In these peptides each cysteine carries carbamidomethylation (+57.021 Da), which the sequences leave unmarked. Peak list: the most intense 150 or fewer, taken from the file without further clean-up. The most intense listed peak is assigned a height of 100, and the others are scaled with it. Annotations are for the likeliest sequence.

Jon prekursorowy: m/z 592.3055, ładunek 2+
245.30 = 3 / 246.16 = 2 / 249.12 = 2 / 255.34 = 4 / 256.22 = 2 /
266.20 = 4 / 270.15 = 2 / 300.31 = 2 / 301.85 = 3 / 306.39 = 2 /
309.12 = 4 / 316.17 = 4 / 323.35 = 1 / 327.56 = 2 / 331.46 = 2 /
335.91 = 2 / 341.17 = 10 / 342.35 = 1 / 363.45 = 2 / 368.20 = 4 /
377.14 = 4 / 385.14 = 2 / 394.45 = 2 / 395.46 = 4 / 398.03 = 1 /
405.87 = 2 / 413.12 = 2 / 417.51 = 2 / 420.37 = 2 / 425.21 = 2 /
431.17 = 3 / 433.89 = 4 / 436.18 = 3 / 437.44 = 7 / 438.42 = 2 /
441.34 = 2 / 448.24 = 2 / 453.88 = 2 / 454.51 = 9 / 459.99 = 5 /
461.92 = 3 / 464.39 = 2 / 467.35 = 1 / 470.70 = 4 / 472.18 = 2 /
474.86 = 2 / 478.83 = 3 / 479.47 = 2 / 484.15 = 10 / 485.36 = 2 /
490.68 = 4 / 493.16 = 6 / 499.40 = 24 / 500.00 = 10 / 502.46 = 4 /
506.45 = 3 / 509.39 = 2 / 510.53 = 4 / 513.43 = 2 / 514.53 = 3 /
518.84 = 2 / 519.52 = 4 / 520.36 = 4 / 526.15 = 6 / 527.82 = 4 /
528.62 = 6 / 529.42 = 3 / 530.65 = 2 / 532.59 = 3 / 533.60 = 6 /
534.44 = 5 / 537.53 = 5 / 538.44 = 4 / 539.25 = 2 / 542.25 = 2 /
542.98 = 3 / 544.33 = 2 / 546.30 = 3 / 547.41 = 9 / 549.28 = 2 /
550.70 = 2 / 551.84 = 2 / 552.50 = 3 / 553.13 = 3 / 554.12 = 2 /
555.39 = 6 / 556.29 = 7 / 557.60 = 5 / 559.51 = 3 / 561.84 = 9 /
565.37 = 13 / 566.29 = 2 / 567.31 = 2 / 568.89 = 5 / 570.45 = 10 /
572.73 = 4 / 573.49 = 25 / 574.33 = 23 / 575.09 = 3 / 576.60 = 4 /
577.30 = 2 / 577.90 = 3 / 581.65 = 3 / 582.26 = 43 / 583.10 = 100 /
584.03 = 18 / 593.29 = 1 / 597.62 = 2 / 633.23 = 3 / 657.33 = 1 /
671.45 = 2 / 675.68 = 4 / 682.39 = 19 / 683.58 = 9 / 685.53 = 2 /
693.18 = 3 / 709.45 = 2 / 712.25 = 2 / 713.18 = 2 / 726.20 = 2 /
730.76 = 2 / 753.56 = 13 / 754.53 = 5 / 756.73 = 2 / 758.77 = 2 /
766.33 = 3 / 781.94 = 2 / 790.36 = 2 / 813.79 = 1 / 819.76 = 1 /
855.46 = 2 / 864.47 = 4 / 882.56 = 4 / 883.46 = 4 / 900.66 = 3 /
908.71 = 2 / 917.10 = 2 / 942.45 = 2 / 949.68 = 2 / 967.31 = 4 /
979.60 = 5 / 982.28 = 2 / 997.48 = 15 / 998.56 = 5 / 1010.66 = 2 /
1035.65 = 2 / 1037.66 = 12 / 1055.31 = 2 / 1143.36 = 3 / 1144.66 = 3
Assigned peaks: 499.40 y9^2, 682.39 y6, 997.48 y9, 565.37 y5-18, 753.56 y7, 1037.66 b10, 484.15 b5-18, 341.17 y3, 683.58 y6 isotope, 454.51 y4, 998.56 y9 isotope, 754.53 y7 isotope, 864.47 y8-18, 431.17 b4, 712.25 b7-18
Assignment: SVDEAVEIGHK
How sure: 99%
PTMs: none
Monoisotopic mass: 1182.5881 Da
Matched intensity: 20%
Measured neutral mass: 1182.596 Da

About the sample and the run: Organism(s): Serendipita vermifera MAFF 305830. Recorded for this sample: method: 2D LC-MS/MS, LTQ Orbitrap. Enzyme used for proteolysis: trypsin. The fragment scans are low resolution (about ±0.5 m/z).